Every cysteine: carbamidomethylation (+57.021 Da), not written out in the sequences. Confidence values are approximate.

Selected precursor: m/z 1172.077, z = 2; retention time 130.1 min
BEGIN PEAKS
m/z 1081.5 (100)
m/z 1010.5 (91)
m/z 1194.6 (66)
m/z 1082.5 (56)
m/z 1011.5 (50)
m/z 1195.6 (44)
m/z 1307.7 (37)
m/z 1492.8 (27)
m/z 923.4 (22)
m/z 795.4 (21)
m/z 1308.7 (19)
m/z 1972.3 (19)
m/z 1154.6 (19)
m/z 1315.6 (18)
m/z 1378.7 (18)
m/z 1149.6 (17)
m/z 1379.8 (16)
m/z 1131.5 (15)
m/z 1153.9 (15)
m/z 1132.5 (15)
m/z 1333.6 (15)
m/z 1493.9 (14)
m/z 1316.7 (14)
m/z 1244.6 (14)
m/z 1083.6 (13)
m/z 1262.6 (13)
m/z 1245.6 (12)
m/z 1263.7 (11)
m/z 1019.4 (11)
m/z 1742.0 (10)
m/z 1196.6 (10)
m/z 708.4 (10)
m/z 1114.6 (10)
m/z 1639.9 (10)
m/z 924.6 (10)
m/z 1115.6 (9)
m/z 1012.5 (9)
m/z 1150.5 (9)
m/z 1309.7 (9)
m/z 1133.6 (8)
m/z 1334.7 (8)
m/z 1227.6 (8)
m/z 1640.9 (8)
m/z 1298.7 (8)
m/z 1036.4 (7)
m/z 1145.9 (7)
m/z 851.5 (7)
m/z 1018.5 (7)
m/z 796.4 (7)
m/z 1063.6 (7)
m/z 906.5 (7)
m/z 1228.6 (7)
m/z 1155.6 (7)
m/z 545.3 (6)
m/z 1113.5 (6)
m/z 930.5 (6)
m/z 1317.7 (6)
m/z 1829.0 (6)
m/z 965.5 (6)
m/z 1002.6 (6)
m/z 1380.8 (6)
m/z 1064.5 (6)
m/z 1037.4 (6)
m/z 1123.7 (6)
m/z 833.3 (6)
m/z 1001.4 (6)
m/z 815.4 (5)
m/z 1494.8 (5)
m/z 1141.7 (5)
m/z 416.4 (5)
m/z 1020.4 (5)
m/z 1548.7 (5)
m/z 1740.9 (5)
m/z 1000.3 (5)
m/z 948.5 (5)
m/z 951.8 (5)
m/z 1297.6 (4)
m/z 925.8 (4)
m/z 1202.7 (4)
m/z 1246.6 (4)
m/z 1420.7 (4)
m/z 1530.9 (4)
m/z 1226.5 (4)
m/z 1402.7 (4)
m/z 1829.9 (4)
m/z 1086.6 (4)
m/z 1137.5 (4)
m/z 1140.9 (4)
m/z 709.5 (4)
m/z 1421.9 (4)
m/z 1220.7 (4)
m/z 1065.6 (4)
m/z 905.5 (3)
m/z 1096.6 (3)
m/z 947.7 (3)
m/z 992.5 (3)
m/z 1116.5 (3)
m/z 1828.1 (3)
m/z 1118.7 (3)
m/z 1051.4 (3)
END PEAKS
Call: LGTDESTFNALLASQSYEQLR (very strong)
Modifications: none
Formula: C101H159N27O37
Share of listed intensity explained: 70%
Measured neutral mass: 2342.139 Da
Order not fixed by the main ion series: L1-S6, E18-R21
What each peak is:
y4: 545.3
y5: 708.4
y5 iso1: 709.5
y6: 795.4
y6 iso1: 796.4
b8-H2O: 833.3
y7-NH3: 906.5
y7: 923.4
y7 iso1: 924.6
b9: 965.5
y8-H2O: 992.5
y8: 1010.5
y8 iso1: 1011.5
b10-H2O: 1018.5
b10-NH3: 1019.4
b10-NH3 iso1: 1020.4
b10: 1036.4
b10 iso1: 1037.4
y9: 1081.5
y9 iso1: 1082.5
b11-H2O: 1131.5
b11: 1149.6
b11 iso1: 1150.5
y10: 1194.6
y10 iso1: 1195.6
b12-H2O: 1244.6
b12: 1262.6
b12 iso1: 1263.7
y11: 1307.7
y11 iso1: 1308.7
b13-H2O: 1315.6
b13-H2O iso1: 1316.7
b13: 1333.6
b13 iso1: 1334.7
y12: 1378.7
y12 iso1: 1379.8
b14-H2O: 1402.7
b14: 1420.7
b14 iso1: 1421.9
y13: 1492.8
y13 iso1: 1493.9
b15: 1548.7
y14: 1639.9
y14 iso1: 1640.9
y15: 1740.9

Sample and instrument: The sample analysed here came from Magallana gigas. Conditions of this sample: material: gill mitochondria; extract: phosphoprotein-enriched mitochondrial proteins. Digestion enzyme: trypsin. Which fragmentation method? CID. Fragment tolerance: 0.5 m/z.